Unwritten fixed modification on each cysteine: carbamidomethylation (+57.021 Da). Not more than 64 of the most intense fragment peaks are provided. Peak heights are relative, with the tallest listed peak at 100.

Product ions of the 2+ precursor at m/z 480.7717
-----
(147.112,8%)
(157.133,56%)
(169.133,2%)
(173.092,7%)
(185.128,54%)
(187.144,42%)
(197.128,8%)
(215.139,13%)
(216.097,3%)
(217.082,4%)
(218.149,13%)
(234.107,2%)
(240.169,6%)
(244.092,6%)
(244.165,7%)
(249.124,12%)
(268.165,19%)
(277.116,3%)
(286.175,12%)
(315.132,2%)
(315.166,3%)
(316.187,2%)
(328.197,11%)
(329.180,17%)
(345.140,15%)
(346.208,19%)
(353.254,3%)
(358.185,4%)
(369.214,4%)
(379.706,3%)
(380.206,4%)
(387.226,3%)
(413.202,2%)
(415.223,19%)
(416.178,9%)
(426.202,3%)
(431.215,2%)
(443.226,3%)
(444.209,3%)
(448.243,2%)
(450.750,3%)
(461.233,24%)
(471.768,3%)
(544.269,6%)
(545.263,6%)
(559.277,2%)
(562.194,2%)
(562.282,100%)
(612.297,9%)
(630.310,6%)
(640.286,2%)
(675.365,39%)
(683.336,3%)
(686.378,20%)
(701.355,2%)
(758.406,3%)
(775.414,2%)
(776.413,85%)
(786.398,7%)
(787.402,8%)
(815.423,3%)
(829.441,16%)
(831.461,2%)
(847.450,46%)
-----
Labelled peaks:
562.282  y5
776.413  y7
157.133  a2
185.128  b2
847.450  y8
187.144  internal TI-CO
675.365  y6
461.233  y4
268.165  b3-H2O
415.223  y8-H2O++
346.208  y3
329.180  y3-NH3
829.441  y8-H2O
345.140  internal TDQ
215.139  internal TI
218.149  y2
286.175  b3
328.197  y3-H2O
416.178  internal TDQA
147.112  y1
197.128  internal TI-H2O
173.092  internal AT
544.269  y5-H2O
244.092  internal DQ
217.082  internal TD
216.097  internal DQ-CO
471.768  parent-H2O++
758.406  y7-H2O
379.706  y7-H2O++
443.226  y4-H2O
444.209  y4-NH3
316.187  internal TIT
431.215  internal TITD
Top candidate: IATITDQAK
Confidence: very high, 99%
Next best: none
PTMs: none
Molecular formula: C41H73N11O15
Monoisotopic mass: 959.5288 Da
Precursor error: +0.1 ppm
Explained intensity: 83%
Cleavages seen: 8 of 8
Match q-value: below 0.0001
Precursor neutral mass: 959.529 Da

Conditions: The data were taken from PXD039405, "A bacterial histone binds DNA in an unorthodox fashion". Experimental condition: organism: Bdellovibrio bacteriovorus; material: cells; extract: whole cell extract; method: Q Exactive, HCD, 120 min gradient. Digestion enzyme: trypsin. Fragmentation by HCD.